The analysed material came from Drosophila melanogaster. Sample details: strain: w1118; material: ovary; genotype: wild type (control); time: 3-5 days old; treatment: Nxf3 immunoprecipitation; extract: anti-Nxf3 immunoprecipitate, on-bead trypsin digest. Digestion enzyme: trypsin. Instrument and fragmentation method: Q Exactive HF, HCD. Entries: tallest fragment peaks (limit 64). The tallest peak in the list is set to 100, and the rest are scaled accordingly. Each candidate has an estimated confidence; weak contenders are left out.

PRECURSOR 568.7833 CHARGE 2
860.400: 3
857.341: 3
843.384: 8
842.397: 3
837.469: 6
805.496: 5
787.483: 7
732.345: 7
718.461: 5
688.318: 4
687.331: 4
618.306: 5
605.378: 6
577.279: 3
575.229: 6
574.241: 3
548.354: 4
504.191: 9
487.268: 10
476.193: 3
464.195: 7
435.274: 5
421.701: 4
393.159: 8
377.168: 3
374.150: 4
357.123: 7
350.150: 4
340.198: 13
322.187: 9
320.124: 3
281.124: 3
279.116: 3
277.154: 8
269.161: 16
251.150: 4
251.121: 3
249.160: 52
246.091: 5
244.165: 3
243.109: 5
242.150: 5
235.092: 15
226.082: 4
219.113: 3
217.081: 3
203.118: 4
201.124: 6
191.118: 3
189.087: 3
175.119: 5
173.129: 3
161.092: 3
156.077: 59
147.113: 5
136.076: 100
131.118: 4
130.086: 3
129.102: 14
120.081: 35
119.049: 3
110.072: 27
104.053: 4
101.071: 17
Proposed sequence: YLQNMFALH
ID confidence: 99%
Formula: C53H77N13O13S
Precursor error: +3.2 ppm
Intensity explained: 71%
Bond coverage: 7 of 8
Protein's organism: Drosophila melanogaster
Precursor neutral mass: 1135.552 Da
Peptide ends: one end was not made by the enzyme
Residues the ladder does not order: Y1-L2
Matched peaks: Imm-Y at 136.076; y1 at 156.077; a2 at 249.160; Imm-F at 120.081; Imm-H at 110.072; Imm-Q at 101.071; y2 at 269.161; y3 at 340.198; y4 at 487.268; y3-H2O at 322.187; y7-NH3 at 843.384; b2 at 277.154; NMF internal at 393.159; NMFA internal at 464.195; y6 at 732.345; LQ internal at 242.150; NM internal at 246.091; QN internal at 243.109; y5 at 618.306; y2-H2O at 251.150; Imm-M at 104.053; QNM internal at 374.150; FA-CO internal at 191.118; MF-CO internal at 251.121; FA internal at 219.113; y7 at 860.400; MF internal at 279.116